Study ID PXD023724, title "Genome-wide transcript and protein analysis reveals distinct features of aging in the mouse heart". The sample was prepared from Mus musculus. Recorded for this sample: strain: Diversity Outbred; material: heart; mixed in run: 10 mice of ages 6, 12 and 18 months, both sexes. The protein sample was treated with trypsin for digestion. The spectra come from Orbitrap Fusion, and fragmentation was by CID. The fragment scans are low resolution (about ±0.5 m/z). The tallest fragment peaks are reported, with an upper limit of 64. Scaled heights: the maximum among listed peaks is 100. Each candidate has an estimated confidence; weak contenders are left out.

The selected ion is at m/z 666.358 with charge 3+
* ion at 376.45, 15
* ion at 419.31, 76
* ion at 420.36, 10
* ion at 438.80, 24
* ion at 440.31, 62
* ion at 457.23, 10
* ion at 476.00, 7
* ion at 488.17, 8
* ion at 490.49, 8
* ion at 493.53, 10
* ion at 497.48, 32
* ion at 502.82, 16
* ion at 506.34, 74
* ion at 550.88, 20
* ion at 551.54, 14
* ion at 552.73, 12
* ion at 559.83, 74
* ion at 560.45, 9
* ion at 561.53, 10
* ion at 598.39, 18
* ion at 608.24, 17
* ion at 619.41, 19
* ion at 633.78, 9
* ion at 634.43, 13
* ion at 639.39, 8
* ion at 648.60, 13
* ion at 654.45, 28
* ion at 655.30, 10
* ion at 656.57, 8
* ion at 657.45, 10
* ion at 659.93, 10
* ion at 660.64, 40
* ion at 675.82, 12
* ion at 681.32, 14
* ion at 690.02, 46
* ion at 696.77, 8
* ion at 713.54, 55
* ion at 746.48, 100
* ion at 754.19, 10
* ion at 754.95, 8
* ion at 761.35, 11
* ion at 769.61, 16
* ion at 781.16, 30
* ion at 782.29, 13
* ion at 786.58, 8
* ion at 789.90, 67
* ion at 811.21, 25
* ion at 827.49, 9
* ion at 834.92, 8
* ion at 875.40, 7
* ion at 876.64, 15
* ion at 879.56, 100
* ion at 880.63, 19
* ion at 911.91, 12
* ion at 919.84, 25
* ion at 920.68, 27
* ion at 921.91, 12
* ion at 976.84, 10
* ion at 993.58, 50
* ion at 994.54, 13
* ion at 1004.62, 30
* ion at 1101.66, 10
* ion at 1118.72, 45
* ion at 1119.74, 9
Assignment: (+229.16)-VVGLDYQNPYLSPFR, probability 0.99
Explained intensity: 68% | Protein's organism: Mus musculus | Precursor neutral mass: 1996.052 Da | Peptide ends: one end was not made by the enzyme | Stretches of unproven order: V2-L4, P9-Y10, P13-R15
Identified fragments: 419.31 y_3; 420.36 y_3 iso1; 440.31 y_7 2+; 497.48 y_8 2+; 502.82 b_7 2+; 506.34 y_4; 550.88 b_8-H2O 2+; 559.83 b_8 2+; 561.53 y_9 2+; 598.39 b_4; 619.41 y_5; 660.64 parent-H2O 3+; 690.02 b_10 2+; 713.54 b_5; 746.48 b_11 2+; 781.16 b_12-H2O 2+; 789.90 b_12 2+; 834.92 y_14 2+; 876.64 b_6; 879.56 y_7; 880.63 y_7 iso1; 993.58 y_8; 994.54 y_8 iso1; 1004.62 b_7; 1118.72 b_8; 1119.74 b_8 iso1